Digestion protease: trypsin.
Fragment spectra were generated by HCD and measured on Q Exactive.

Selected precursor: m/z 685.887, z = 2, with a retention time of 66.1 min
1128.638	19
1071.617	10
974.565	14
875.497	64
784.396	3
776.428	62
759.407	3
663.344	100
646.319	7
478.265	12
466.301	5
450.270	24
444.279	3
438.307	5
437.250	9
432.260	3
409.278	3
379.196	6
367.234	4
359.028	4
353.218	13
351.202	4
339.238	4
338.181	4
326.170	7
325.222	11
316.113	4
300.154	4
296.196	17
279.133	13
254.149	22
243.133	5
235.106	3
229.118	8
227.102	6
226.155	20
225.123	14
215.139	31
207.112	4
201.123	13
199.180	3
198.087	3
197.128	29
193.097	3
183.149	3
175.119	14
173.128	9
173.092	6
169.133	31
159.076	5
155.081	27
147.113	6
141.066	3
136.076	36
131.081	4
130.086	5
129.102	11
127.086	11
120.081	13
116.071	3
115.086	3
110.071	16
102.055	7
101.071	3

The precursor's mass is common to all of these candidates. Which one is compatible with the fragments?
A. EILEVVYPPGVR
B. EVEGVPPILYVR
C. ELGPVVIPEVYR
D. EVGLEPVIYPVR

C, ELGPVVIPEVYR. b and y ions matched to peaks: 3 for A, 3 for B, 11 for C and 2 for D.

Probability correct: 99%
Labelled peaks: 102.055 is a1 | 127.086 is internal-GP-CO | 136.076 is immonium Y | 155.081 is internal-GP | 169.133 is internal-PV-CO | 175.119 is y1 | 197.128 is internal-PV | 201.123 is internal-EV-CO | 215.139 is a2 | 225.123 is b2-H2O | 227.102 is internal-PE | 229.118 is internal-EV | 243.133 is b2 | 254.149 is internal-GPV | 296.196 is internal-PVV | 300.154 is b3 | 326.170 is internal-PEV | 338.181 is y2 | 353.218 is internal-GPVV | 367.234 is internal-LGPV | 379.196 is b4-H2O | 409.278 is internal-PVVI | 437.250 is y3 | 478.265 is b5-H2O | 646.319 is y5-NH3 | 663.344 is y5 | 759.407 is y6-NH3 | 776.428 is y6 | 875.497 is y7 | 974.565 is y8 | 1071.617 is y9 | 1128.638 is y10